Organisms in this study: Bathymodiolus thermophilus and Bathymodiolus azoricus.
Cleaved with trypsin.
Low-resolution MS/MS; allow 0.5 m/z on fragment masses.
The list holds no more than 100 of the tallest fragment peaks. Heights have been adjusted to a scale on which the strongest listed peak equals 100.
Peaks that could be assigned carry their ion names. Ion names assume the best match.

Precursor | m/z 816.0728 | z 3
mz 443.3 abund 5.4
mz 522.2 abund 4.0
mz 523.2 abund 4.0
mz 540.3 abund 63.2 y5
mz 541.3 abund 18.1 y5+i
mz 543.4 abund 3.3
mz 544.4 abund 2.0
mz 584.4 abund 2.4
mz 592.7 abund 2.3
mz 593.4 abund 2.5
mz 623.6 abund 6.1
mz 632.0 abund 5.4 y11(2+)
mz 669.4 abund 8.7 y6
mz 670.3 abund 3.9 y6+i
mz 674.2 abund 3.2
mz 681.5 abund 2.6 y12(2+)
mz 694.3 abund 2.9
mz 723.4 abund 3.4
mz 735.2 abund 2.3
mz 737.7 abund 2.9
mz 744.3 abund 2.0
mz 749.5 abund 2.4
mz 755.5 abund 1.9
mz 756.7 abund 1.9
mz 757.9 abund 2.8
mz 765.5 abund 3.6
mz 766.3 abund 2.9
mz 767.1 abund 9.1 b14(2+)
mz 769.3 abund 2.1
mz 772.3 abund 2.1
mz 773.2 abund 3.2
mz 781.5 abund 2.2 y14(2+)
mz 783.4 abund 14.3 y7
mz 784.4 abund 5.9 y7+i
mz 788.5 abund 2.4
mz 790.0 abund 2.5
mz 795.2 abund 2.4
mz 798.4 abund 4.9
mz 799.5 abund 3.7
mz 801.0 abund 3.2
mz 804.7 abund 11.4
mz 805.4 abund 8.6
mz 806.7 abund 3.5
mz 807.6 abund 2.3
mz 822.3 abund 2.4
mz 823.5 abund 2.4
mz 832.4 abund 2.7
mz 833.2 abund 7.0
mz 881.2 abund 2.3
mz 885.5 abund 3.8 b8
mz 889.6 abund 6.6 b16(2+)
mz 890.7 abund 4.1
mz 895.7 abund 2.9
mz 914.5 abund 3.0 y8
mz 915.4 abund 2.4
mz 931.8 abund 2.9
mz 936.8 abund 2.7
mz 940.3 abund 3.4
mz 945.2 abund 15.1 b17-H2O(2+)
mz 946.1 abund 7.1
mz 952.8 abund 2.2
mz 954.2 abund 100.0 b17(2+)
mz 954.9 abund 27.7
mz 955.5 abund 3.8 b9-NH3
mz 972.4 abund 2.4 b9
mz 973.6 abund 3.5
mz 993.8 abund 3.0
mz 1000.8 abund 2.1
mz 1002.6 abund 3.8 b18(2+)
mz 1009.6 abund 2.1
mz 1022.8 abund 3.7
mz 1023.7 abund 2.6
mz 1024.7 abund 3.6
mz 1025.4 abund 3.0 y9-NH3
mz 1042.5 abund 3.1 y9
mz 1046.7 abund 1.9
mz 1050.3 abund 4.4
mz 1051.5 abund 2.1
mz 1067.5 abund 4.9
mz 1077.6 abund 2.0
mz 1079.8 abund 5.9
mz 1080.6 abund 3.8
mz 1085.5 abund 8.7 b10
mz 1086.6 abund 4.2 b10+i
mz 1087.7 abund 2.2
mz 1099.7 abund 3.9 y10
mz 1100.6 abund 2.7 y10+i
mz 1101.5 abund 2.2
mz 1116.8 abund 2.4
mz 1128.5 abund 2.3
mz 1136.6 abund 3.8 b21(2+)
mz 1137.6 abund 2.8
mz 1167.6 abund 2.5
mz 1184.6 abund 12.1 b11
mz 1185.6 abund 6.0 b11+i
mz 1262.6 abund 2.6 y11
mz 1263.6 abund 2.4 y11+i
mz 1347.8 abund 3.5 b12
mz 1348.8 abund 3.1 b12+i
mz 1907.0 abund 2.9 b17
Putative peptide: ESNVLDKVSLVYGQMNEPPGNR, probability 99%
PTMs: none | Formula: C104H168N30O36S | Monoisotopic mass: 2445.1958 Da | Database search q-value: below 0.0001 | Stretches of unproven order: E1-V8, P19-N21